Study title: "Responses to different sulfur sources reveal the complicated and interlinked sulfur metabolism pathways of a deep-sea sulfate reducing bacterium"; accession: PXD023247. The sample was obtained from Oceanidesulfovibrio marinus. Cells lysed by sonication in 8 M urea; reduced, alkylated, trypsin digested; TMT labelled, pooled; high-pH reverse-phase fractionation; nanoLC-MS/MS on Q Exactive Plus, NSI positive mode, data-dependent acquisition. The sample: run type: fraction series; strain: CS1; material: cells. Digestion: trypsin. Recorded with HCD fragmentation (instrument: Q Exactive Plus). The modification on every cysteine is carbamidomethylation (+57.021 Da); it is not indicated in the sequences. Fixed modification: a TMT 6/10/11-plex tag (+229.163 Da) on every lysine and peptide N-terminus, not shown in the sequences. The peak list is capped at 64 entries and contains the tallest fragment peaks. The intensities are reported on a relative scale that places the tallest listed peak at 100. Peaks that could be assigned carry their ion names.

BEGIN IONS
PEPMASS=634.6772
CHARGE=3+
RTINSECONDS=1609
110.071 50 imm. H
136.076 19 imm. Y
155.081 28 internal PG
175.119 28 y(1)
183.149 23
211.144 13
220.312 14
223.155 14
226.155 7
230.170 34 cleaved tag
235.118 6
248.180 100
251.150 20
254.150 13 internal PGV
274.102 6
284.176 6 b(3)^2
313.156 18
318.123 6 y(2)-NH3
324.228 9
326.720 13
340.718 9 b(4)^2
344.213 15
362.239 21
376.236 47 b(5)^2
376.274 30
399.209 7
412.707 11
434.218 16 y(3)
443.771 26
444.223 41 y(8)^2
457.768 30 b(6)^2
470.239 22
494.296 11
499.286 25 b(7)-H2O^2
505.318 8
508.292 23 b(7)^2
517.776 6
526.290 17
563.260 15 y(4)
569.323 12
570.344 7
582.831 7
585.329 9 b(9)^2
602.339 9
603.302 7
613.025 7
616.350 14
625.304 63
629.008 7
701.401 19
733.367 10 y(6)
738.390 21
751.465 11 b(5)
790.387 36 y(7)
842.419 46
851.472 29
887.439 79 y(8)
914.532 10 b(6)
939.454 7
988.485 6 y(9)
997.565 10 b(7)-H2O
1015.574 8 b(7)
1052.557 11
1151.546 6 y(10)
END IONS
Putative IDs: {"HLSLAYTPGVAEVCR": "99%"}
PTMs: only the fixed ones; Molecular formula: C81[13C]4H137N22[15N]O24S; Calculated monoisotopic mass: 1901.0032 Da; Intensity explained: 46%; Cleavages seen: 10 of 14; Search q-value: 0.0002; Precursor neutral mass: 1901.010 Da